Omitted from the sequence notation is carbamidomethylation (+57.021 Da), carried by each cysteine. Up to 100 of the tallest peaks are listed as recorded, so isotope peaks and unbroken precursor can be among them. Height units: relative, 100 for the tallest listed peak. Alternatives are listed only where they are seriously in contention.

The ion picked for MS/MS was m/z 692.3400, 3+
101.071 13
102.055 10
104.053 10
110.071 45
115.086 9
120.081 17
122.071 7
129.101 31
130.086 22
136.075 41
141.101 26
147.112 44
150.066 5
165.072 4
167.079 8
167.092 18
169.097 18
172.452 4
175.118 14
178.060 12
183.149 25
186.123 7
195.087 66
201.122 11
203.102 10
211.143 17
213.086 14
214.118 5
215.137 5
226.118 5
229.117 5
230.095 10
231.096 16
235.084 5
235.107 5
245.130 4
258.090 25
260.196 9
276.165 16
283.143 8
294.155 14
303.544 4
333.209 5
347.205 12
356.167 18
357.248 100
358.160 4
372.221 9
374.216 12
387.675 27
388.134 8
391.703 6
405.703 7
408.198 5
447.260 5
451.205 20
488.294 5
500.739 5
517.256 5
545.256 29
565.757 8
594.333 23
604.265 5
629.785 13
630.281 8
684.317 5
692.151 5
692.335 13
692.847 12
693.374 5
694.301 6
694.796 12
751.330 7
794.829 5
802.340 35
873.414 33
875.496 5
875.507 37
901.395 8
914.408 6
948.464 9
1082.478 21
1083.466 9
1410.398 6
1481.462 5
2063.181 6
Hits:
1. GHVNHPCVVEEEMSIPLK | high, 99%
Precursor mass error: +0.3 ppm
Share of listed intensity explained: 42%
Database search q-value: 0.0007
From protein: NADH dehydrogenase [ubiquinone] flavoprotein 1, mitochondrial (DASC09_044290, A0AAV5QQS4)
Protein positions: 282-299
Neutral mass: 2073.998 Da
Cleavage: one end was not made by the enzyme
Fragment annotation:
147.112: y1
260.196: y2
357.248: y3
195.087: b2
294.155: b3
408.198: b4
545.256: b5
802.340: b7
451.205: b8(2+)
500.739: b9(2+)
629.785: b11(2+)
694.301: b12(2+)
129.101: y1-18
130.086: y1-17
794.829: b14-17(2+)
167.092: a2
692.335: precursor(3+)
358.160: int VEE
388.134: int EEE
102.055: immonium E
104.053: immonium M
110.071: immonium H
630.281: b11(2+) M+1

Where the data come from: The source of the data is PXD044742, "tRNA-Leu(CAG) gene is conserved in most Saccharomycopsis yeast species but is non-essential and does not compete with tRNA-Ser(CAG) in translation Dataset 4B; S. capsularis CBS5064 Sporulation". The sample was sourced from Saccharomycopsis capsularis. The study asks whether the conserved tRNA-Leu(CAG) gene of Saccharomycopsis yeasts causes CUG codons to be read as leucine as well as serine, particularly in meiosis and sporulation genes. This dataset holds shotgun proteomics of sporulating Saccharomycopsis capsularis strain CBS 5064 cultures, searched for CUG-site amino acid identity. Sample details: strain: CBS 5064; material: cells; treatment: sporulation conditions; medium: YM agar; time: 24 days at 25 °C. Proteins were cut into peptides with trypsin. The data come from Q Exactive. These are deconvoluted peaks, so an ion of higher charge, the precursor included, can appear at its 1+ m/z.